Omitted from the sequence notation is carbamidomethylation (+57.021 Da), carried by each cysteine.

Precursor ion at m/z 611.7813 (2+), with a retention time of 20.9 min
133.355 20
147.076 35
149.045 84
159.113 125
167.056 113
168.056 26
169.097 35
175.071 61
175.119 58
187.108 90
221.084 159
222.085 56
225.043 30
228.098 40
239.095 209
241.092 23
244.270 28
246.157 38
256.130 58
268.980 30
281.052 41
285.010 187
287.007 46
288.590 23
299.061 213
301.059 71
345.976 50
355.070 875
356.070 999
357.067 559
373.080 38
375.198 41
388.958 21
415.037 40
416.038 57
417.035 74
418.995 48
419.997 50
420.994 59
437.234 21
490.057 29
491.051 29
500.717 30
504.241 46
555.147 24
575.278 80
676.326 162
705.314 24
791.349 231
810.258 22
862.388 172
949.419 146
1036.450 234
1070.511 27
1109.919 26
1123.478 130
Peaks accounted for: 175.119: y1 | 246.157: y2 | 375.198: y3 | 504.241: y4 | 575.278: y5 | 676.326: y6 | 791.349: y7 | 862.388: y8 | 949.419: y9 | 1036.450: y10 | 1123.478: y11 | 187.108: b2 | 169.097: b2-H2O | 256.130: b3-H2O | 159.113: a2
Candidates:
#1 VSSSADTAEEAR, probability 99%
Formula: C47H79N15O23
Calculated monoisotopic mass: 1221.5473 Da
Protein match: Villin, putative (EHI_007480, C4LYC0)
Position in protein: 78-89
Observed mass: 1221.548 Da
Stretches of unproven order: none

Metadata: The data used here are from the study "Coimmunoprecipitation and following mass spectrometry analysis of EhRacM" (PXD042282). The sample analysed here came from Entamoeba histolytica HM-1:IMSS. Sample details: strain: HM-1:IMSS; material: trophozoites; genotype: HA-EhRacM overexpression; treatment: DSP crosslinking; medium: BIS medium; extract: anti-HA co-immunoprecipitation eluate. Proteins were digested with trypsin. Tandem mass spectra were obtained on Orbitrap Fusion Lumos.